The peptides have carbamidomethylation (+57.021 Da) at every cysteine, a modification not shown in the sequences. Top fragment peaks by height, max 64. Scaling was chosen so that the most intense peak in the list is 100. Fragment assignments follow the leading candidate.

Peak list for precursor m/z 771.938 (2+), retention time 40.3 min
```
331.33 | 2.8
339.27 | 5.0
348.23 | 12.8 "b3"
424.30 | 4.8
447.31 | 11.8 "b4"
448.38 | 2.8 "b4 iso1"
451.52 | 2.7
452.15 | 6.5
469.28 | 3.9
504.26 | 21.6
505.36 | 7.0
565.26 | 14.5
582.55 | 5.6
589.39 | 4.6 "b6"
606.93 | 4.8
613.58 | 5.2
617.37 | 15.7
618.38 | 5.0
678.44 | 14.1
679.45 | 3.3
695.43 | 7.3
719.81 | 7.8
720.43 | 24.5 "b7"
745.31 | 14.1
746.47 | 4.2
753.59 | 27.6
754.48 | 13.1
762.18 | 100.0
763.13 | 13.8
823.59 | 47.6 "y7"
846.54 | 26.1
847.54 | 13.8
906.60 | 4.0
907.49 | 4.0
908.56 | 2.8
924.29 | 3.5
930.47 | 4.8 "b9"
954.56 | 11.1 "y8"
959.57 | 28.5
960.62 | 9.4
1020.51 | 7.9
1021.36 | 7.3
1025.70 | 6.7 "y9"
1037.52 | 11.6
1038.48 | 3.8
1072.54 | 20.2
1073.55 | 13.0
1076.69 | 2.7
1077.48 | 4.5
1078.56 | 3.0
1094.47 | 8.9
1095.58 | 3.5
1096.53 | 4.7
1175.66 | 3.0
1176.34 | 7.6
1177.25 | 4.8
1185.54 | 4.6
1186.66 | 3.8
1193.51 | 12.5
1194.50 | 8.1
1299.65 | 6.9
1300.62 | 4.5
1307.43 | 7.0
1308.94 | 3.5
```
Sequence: IAYVAAMPIPEVIR (confidence 99%)
Elemental formula: C72H119N17O18S
Calculated monoisotopic mass: 1541.8640 Da
Matched intensity: 18%
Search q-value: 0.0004
Protein: BMP family ABC transporter substrate-binding protein (ACWI_25320, A0A1F2PES9)
Position in protein: 160-173
Organism: Acetobacterium wieringae
Observed mass: 1541.861 Da

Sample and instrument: The study covers Acetobacterium wieringae and Anaerotignum neopropionicum DSM 3847. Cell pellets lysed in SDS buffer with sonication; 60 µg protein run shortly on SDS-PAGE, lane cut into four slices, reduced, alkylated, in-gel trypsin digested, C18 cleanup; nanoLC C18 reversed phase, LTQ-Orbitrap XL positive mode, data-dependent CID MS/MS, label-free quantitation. Recorded for this sample: strain: Acetobacterium wieringae strain JM + Anaerotignum neopropionicum DSM 3847; material: cell pellet; treatment: carbon monoxide with 20 mM acetate; medium: basal medium with 1 mM formate, 0.1 g/L yeast extract, 20 mM acetate, CO/N2/CO2 (50:30:20) headspace; time: day 4; extract: SDS lysate, in-gel trypsin digest; fraction: gel slice 2. Cleavage enzyme: trypsin. Dissociation method: CID. Low-resolution MS/MS; allow 0.5 m/z on fragment masses.